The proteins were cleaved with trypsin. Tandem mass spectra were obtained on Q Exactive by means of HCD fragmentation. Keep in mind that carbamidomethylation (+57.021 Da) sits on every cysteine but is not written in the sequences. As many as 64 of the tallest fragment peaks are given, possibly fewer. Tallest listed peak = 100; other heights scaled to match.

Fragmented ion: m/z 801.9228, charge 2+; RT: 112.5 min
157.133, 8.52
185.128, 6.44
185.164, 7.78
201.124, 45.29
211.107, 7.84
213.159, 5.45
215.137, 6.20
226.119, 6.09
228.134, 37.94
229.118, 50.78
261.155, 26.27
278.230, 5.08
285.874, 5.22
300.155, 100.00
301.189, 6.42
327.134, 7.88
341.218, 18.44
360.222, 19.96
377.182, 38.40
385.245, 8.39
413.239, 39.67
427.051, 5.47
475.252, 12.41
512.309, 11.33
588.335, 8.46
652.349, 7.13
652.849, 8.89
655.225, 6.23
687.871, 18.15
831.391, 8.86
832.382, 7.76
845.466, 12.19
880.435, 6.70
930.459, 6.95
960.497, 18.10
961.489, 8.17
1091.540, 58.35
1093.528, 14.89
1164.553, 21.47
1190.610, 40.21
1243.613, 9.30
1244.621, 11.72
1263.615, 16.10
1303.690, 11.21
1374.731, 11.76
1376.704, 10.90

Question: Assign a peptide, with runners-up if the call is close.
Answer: DIALVMDKELDVNK - 99%

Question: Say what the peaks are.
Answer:
- int(IA-CO), 157.133
- int(IA), 185.128
- int(LV-CO), 185.164
- a2, 201.124
- b2-H2O, 211.107
- int(LV), 213.159
- b2, 229.118
- y2, 261.155
- b3, 300.155
- y3, 360.222
- a4, 385.245
- b4, 413.239
- y4, 475.252
- b5, 512.309
- y5, 588.335
- y11^2+, 652.349
- y11^2+ isotope, 652.849
- y12^2+, 687.871
- y7, 845.466
- y8, 960.497
- y9, 1091.540
- y10, 1190.610
- b11, 1243.613
- b11 isotope, 1244.621
- y11, 1303.690
- y12, 1374.731

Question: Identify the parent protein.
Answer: Phenylalanine--tRNA ligase beta subunit (pheT, O67620), residues 689 to 702.

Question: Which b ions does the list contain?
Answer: b2, b3, b4, b5 and b11.

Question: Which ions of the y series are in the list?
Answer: y2, y3, y4, y5, y7, y8, y9, y10, y11 and y12.

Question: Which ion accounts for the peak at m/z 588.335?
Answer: It is y5 at m/z 588.335: the last 5 residues (LDVNK), charge 1+.